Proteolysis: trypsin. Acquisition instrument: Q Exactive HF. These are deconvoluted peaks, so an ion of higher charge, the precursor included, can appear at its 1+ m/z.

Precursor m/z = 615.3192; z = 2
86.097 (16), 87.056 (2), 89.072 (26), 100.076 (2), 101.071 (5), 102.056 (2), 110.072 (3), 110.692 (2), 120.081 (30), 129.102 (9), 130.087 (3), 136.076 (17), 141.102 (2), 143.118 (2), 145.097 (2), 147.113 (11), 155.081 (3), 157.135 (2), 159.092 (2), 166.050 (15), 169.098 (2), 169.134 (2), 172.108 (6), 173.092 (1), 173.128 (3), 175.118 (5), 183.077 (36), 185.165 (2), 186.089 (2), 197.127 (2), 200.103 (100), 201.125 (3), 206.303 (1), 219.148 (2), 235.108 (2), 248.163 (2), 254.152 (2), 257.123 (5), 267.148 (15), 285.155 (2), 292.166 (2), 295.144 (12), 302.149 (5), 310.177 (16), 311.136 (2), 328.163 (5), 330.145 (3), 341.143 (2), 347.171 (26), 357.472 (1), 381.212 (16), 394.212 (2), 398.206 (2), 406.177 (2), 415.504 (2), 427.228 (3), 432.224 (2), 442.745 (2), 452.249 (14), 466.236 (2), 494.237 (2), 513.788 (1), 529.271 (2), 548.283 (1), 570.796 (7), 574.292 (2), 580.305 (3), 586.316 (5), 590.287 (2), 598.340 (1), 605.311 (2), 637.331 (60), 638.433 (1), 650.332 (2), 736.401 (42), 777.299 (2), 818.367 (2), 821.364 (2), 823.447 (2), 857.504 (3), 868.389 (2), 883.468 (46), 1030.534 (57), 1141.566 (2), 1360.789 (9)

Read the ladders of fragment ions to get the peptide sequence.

Given a precursor m/z of 615.3192 and a charge of 2+, the neutral mass equals 1228.624 Da.

y ions: C-terminus first, starting mass water plus a proton (19.018):
y1 147.113: +128.095 = K
y2 310.177: +163.064 = Y
y3 381.212: +71.035 = A
y4 452.249: +71.037 = A
y5 580.305: +128.056 = Q
y6 637.331: +57.026 = G
y7 736.401: +99.070 = V
y8 883.468: +147.067 = F
y9 1030.534: +147.066 = F
The whole peptide (MH+) lies 199.10 above the last y ion, matching perhaps A + Q (order unknown)

From a start of one proton (1.007), the b ions read from the N-terminal end:
b2 200.103: +199.096 = perhaps A + Q (order unknown)
b3 347.171: +147.068 = F
b4 494.237: +147.066 = F
b(n) 650.332: +156.095 = perhaps R, or G + V (order unknown)

Result: [199.096 Da]FFVGQAAYK, incomplete where a mass is shown.

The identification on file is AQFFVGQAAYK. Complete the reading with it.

Gap 199.096 -> AQ (199.096)
Peptide mass: 1228.624 Da (calculated).

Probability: 0.99
Identified fragments: {"147.113": "y1", "310.177": "y2", "381.212": "y3", "452.249": "y4", "580.305": "y5", "637.331": "y6", "736.401": "y7", "883.468": "y8", "1030.534": "y9", "200.103": "b2", "347.171": "b3", "494.237": "b4", "650.332": "b6", "129.102": "y1-H2O", "130.087": "y1-NH3", "292.166": "y2-H2O", "1141.566": "y10-NH3", "183.077": "b2-NH3", "330.145": "b3-NH3", "172.108": "a2", "186.089": "internal GQ", "235.108": "internal AY", "257.123": "internal GQA", "267.148": "internal FF-CO", "285.155": "internal VGQ", "295.144": "internal FF", "328.163": "internal GQAA", "394.212": "internal FFV", "432.224": "internal FVGQ", "101.071": "immonium Q", "120.081": "immonium F", "136.076": "immonium Y"}